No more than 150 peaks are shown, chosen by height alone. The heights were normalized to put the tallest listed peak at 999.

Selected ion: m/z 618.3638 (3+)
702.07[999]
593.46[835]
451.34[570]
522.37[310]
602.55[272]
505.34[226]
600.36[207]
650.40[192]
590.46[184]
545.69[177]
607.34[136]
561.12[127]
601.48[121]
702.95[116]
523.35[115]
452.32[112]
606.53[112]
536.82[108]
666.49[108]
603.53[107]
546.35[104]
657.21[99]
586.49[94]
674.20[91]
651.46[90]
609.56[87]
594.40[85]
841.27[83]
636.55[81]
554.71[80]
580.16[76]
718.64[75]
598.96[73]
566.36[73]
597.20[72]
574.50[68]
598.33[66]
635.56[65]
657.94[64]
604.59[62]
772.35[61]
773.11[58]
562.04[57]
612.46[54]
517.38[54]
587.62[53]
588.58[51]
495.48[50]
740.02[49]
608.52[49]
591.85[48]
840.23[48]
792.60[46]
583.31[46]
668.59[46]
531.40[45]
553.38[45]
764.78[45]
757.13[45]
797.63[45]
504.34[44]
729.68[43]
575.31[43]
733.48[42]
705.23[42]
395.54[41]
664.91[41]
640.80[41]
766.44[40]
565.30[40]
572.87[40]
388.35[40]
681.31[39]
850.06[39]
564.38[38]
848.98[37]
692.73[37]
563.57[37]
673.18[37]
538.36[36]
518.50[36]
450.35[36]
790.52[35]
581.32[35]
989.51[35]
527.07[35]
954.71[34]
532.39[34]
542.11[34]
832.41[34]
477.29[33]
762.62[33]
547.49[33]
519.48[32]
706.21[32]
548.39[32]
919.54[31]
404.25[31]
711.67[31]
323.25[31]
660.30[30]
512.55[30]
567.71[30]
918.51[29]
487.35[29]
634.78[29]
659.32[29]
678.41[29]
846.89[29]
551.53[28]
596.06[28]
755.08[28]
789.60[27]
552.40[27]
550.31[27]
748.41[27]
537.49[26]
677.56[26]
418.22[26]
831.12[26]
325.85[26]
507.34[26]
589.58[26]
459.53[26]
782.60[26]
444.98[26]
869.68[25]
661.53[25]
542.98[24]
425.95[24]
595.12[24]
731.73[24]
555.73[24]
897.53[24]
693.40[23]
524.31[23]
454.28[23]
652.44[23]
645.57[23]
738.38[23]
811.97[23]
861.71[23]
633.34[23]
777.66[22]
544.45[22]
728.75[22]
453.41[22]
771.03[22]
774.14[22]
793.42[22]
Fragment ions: 451.34 y1, 522.37 y2, 650.40 y3, 404.25 b1, 989.51 b6, 545.69 b7^2, 602.55 b8^2, 666.49 b9^2, 702.07 b10^2, 505.34 y2-17, 536.82 b7-18^2, 593.46 b8-18^2, 452.32 y1 M+1, 523.35 y2 M+1, 651.46 y3 M+1
Candidate: [+304.2071]-VQEAWATLQAK[+304.2071] [0.90]
Mods: a TMTpro tag on the N-terminus and a TMTpro tag on K11 | Mass error: -0.4 ppm | Cleavages seen: 6 of 10 | Source protein: Spectrin beta chain, non-erythrocytic 5 (SPTBN5, Q9NRC6) | Position in protein: 3292-3302

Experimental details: Organism: Homo sapiens. Conditions of this sample: material: retina (macular punch inferior to fovea); mixed in multiplex: post-mortem interval 12 h and 18 h, 7 donors; fraction: high pH fraction 33% acetonitrile. The proteins were cleaved with trypsin. Spectra from Orbitrap Eclipse, fragmentation method CID. Fragment masses are of low resolution, good to about 0.5 m/z.